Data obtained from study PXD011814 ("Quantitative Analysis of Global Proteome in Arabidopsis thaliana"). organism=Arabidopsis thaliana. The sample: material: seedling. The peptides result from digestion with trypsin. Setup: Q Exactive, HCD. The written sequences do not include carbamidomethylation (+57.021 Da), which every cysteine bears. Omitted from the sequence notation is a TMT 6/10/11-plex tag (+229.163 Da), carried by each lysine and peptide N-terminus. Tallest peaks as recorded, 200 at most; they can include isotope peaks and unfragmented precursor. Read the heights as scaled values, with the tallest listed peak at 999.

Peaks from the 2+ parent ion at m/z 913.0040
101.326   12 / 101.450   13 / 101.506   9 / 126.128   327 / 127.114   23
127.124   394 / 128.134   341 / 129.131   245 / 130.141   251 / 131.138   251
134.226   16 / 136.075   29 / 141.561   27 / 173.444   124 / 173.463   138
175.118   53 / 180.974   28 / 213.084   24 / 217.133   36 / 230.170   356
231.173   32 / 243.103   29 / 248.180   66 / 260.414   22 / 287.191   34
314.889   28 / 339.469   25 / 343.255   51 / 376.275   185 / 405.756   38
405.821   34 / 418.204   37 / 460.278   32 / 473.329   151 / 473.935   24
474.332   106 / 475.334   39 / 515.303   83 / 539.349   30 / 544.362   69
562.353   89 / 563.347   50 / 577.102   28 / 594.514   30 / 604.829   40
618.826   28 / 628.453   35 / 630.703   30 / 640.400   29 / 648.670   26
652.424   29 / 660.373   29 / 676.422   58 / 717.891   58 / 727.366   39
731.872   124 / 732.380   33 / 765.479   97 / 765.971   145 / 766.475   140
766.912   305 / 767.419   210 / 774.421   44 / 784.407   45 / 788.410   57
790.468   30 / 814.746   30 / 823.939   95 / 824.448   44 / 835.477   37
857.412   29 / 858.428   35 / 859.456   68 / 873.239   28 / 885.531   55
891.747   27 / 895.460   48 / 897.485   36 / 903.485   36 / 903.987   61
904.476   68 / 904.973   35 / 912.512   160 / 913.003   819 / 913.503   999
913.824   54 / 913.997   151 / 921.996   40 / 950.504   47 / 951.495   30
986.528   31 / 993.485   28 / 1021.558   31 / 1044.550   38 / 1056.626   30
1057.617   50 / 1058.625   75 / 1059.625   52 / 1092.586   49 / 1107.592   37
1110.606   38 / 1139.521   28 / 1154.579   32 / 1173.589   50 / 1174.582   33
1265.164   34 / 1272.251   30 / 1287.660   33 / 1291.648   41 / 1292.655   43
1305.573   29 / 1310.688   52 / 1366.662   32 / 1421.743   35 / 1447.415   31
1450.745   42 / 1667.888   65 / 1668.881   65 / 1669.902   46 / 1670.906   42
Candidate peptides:
#1 GVEAESIEELYK (prob. 99%)
Modified residues: only the fixed ones
Formula: C76[13C]8H135N15[15N]2O27
Calculated monoisotopic mass: 1823.9922 Da
Cleavages seen: 7 of 11
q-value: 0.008
Precursor neutral mass: 1823.993 Da
Residues the ladder does not order: V2-E3, A4-E5, S6-E8
Annotation: 376.275 is y1+; 539.349 is y2+; 652.424 is y3+; 1110.606 is y7+; 1310.688 is y9+; 287.191 is b1+; 515.303 is b3+; 1044.550 is b8+; 1173.589 is b9+; 1421.743 is y10-H2O+; 784.407 is b6-H2O+; 897.485 is b7-H2O+; 903.987 is prec-H2O++; 904.476 is prec-NH3++; 913.003 is prec++; 136.075 is immonium Y; 230.170 is tag ion; 126.128 is reporter; 127.124 is reporter; 128.134 is reporter; 129.131 is reporter; 130.141 is reporter; 131.138 is reporter; 231.173 is tag ion M+1; 904.973 is prec-NH3++ M+1; 913.503 is prec++ M+1; 913.997 is prec++ M+2; 1174.582 is b9+ M+1